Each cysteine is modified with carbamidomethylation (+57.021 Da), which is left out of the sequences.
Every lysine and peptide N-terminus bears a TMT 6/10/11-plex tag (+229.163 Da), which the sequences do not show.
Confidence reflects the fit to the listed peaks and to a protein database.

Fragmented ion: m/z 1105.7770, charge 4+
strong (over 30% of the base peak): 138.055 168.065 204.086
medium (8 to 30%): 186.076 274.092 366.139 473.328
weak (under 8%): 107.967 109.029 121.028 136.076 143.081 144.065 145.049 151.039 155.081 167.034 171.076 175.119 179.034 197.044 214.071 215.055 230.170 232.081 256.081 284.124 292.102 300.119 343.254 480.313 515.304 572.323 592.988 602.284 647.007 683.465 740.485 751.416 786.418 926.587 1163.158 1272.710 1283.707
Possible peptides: no reliable match
Measured neutral mass: 4419.079 Da

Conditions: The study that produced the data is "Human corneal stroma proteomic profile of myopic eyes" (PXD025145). Biological source: Homo sapiens. Proteins were subjected to digestion with trypsin. Fragmentation by HCD; spectra measured on Q Exactive.